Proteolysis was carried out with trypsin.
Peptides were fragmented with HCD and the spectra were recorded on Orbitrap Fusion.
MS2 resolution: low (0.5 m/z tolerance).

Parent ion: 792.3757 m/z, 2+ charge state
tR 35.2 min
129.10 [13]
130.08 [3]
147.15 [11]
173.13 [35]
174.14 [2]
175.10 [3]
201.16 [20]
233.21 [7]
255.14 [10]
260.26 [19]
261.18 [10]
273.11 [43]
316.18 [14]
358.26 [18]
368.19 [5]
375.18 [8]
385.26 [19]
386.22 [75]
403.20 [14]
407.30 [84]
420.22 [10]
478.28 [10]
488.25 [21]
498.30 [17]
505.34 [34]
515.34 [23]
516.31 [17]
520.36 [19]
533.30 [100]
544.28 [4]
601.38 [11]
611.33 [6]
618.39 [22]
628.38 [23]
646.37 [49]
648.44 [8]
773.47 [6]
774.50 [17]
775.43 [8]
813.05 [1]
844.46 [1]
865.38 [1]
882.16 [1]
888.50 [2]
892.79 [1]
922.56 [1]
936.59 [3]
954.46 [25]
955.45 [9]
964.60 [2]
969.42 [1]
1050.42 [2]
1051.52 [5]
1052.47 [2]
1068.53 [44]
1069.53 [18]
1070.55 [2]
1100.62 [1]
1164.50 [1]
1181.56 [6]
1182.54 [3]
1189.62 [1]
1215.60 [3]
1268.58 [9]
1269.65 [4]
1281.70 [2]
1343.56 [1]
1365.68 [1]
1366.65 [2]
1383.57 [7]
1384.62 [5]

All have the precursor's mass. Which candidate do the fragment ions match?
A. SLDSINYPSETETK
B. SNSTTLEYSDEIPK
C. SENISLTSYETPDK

Which one? A, SLDSINYPSETETK. Matched ions (b and y): 11 for A, 3 for B and 2 for C.

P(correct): 99%
What each peak is:
ion	m/z
y1	147.15
y4	478.28
y8	954.46
y9	1068.53
y10	1181.56
y11	1268.58
y12	1383.57
b2	201.16
b3	316.18
b4	403.20
b5	516.31
y1-H2O	129.10
y7-H2O	773.47
y8-H2O	936.59
y9-H2O	1050.42
y9-NH3	1051.52
y12-H2O	1365.68
y12-NH3	1366.65
b4-H2O	385.26
b5-H2O	498.30
b11-H2O	1189.62
a2	173.13
a4	375.18
a5	488.25
y8+i	955.45
y9-NH3+i	1052.47
y9+i	1069.53
y10+i	1182.54
y11+i	1269.65
y12+i	1384.62